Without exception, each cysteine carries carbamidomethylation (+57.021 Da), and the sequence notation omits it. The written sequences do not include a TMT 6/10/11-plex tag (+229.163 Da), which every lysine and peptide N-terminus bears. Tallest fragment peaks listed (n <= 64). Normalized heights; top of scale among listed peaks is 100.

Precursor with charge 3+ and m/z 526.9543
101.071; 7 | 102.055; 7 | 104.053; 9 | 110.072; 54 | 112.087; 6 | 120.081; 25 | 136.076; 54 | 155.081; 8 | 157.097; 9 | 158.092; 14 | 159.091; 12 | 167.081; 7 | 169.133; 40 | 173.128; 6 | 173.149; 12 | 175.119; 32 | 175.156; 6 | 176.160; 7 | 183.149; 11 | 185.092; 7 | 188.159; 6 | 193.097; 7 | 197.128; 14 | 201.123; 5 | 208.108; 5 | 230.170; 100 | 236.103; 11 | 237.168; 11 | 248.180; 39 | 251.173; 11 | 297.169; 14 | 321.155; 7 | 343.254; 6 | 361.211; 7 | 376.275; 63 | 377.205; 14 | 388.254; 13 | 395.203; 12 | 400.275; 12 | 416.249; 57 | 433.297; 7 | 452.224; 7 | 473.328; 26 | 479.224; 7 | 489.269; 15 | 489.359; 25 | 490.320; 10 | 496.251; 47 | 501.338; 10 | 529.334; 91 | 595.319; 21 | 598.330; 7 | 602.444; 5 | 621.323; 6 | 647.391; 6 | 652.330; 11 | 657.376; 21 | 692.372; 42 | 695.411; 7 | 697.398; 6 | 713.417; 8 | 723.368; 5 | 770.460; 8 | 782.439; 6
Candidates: {"WLPSSSPVTGYR": 0.99}
Modifications: only the fixed ones | Calculated mass: 1577.8405 Da | Explained intensity: 47% | Protein's organism: Homo sapiens | Order not fixed by the main ion series: P3-S4, G10-Y11
Matched peaks: 175.12 = y1, 395.20 = y3, 496.25 = y4, 595.32 = y5, 692.37 = y6, 416.25 = b1, 529.33 = b2, 713.42 = b4, 158.09 = y1-NH3, 321.16 = y2-NH3, 479.22 = y4-NH3, 695.41 = b4-H2O, 782.44 = b5-H2O, 388.25 = a1, 501.34 = a2, 112.09 = immonium R-NH3, 136.08 = immonium Y, 159.09 = immonium W, 230.17 = whole tag

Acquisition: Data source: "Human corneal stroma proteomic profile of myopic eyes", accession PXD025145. Species: Homo sapiens. Conditions of this sample: run type: fraction series; material: corneal stroma tissue (surgical lenticule); clinical group: myopia; tmt channels: low myopia (3 pools) and high myopia (3 pools); fraction: fraction 14. Peptides were generated by digestion with trypsin. How were the spectra acquired? On Q Exactive, using HCD.